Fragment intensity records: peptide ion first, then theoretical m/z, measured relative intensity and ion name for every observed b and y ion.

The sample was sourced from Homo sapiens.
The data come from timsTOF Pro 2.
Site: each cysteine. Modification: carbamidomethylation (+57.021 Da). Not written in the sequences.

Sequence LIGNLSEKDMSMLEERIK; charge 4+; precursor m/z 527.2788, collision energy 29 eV
398.240	28	b4
416.298	20	y3
503.273	100	y8++
545.341	60	y4
626.307	26	y10++
674.383	33	y5
690.355	4	y11++
754.876	74	y12++
787.467	47	y6
798.392	49	y13++
854.934	41	y14++
918.508	17	y7
940.466	60	y16++
970.520	4	b9
1005.540	23	y8
1251.607	20	y10

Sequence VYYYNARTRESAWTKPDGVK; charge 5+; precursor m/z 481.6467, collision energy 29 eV
258.145	95	y5++
303.203	68	y3
418.230	43	y4
515.282	94	y5
643.377	42	y6
737.857	58	b12++
737.886	100	y13++
744.425	40	y7
930.504	50	y8
1031.495	84	b8

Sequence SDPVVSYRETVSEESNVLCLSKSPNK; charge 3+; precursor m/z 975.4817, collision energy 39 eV
300.119	51	b3
445.241	34	y4
660.367	70	y6
833.384	46	b15++
933.482	63	y8
1134.543	7	b10
1170.579	100	y20++
1240.602	88	b22++
1284.118	50	b23++
1578.728	34	b14

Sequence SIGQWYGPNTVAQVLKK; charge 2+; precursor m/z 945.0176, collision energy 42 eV
201.123	60	b2
388.292	36	y3
487.360	50	y4
572.283	34	b5
615.419	34	y5
686.456	34	y6
735.346	18	b6
785.524	11	y7
792.367	23	b7
886.572	100	y8
1097.668	23	y10
1104.511	24	b10
1154.689	43	y11
1317.753	42	y12
1614.828	15	b15

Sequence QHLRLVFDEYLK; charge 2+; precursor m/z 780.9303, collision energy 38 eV
379.209	74	b3
423.260	18	y3
535.310	85	b4
552.303	100	y4
747.462	71	b6
814.398	65	y6
1009.558	71	b8
1138.600	19	b9
1182.652	79	y9
1301.664	50	b10

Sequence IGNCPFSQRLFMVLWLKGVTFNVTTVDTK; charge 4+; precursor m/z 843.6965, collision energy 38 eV
248.160	52	y2
285.156	80	b3
363.187	48	y3
445.186	100	b4
512.769	66	y9++
530.753	48	b9++
563.304	4	y5
660.830	33	b11++
664.351	46	y6
689.308	37	b6
705.385	29	y13++
761.927	32	y14++
763.420	22	y7
775.884	48	b13++
832.426	36	b14++
854.967	20	y15++
877.463	8	y8
904.398	18	b8
911.509	35	y16++
925.466	39	b15++
982.008	47	b16++
1024.531	9	y9
1046.055	27	b17++
1100.098	47	y19++
1124.100	45	b19++
1125.579	30	y10
1173.583	36	b10
1174.624	10	b20++
1224.647	23	y11
1281.668	17	y12
1409.763	27	y13
1522.848	27	y14
1663.845	15	b14

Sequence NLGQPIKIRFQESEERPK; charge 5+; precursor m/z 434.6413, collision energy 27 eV
400.267	36	y3
529.309	39	y4
584.353	35	b10++
623.351	51	b6
653.331	12	y10++
658.352	22	y5
709.873	63	y11++
745.384	24	y6
773.920	100	y12++
830.462	39	y13++
874.427	22	y7
878.989	37	y14++
1149.553	18	y9
1659.918	4	y13

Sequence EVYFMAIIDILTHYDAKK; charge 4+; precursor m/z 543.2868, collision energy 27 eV
346.245	89	y3
461.272	68	y4
539.250	40	b4
544.809	96	y9++
602.322	100	y10++
624.335	25	y5
658.864	43	y11++
670.291	18	b5
715.406	71	y12++
741.328	61	b6
816.445	70	y14++
854.412	75	b7
862.442	59	y7
967.496	46	b8
975.526	67	y8

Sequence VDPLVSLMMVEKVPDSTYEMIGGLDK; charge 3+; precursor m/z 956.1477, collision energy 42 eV
312.155	55	b3
425.239	34	b4
432.245	29	y4
489.267	6	y5
524.308	58	b5
602.351	32	y6
611.340	40	b6
671.859	4	b12++
713.332	100	y13++
721.393	36	b13++
724.424	29	b7
733.391	22	y7
762.866	24	y14++
826.914	27	y15++
855.464	15	b8
862.434	23	y8
891.435	42	y16++
940.969	27	y17++
986.505	22	b9
1006.489	43	y18++
1025.497	24	y9
1072.010	28	y19++
1126.545	22	y10
1128.552	35	y20++
1172.068	56	y21++
1189.588	28	b21++
1213.577	19	y11
1214.616	15	b11
1221.602	35	y22++
1278.144	32	y23++
1326.670	32	y24++
1328.604	21	y12
1342.711	7	b12
1384.184	27	y25++
1425.657	21	y13
1441.779	16	b13